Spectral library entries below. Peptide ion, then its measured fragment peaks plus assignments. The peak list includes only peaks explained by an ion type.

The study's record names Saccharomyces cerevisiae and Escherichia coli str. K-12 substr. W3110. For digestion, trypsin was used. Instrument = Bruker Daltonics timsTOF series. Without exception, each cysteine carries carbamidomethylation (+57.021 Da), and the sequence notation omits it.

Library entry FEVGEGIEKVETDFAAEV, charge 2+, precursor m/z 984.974
389.205 : 0.250 (y4)
609.304 : 0.119 (b11++)
651.296 : 0.212 (y6)
852.912 : 0.105 (b16-H2O++)
926.426 : 0.732 (b17++)
989.493 : 0.194 (b9)
1433.676 : 0.302 (b13)
1633.768 : 0.247 (b15-H2O)
1651.785 : 0.693 (b15)
1692.820 : 0.243 (y16)
1722.817 : 0.938 (b16)
1851.874 : 1.000 (b17)
Est. probability: 99%

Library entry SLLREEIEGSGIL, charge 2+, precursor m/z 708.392
428.252 : 0.036 (y5-H2O)
429.194 : 0.027 (internal-EIEG)
470.310 : 0.030 (b4)
514.273 : 0.041 (b9++)
575.302 : 0.031 (y6)
700.399 : 0.069 (a6)
728.392 : 0.217 (b6)
813.477 : 0.037 (a7)
841.475 : 0.314 (b7)
952.508 : 0.043 (b8-H2O)
970.517 : 0.273 (b8)
1009.525 : 0.033 (b9-H2O)
1027.545 : 0.137 (b9)
1086.568 : 0.028 (a10)
1096.553 : 0.185 (b10-H2O)
1114.568 : 0.065 (b10)
1153.579 : 0.292 (b11-H2O)
1171.592 : 1.000 (b11)
1284.677 : 0.028 (b12)
Est. probability: 99%

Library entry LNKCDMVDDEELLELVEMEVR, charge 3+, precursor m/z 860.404
356.219 : 0.041 (internal-ELL)
356.230 : 0.041 (b3)
403.229 : 0.095 (y3)
534.270 : 0.337 (y4)
610.746 : 0.088 (b10++)
631.284 : 0.112 (b5)
663.310 : 0.820 (y5)
722.805 : 0.068 (b12-H2O++)
723.294 : 0.045 (b12-NH3++)
762.325 : 0.097 (b6)
762.378 : 1.000 (y6)
852.875 : 0.277 (b14++)
875.466 : 0.542 (y7)
900.912 : 0.093 (b15-NH3++)
909.412 : 0.068 (b15++)
909.912 : 0.084 (b15++ M+1)
976.416 : 0.108 (b8)
1004.503 : 0.838 (y8)
1023.470 : 0.072 (b17++)
1117.595 : 0.199 (y9)
1230.679 : 0.077 (y10)
1349.529 : 0.742 (b11)
1462.615 : 0.545 (b12)
1686.719 : 0.254 (b14-H2O)
Est. probability: 99%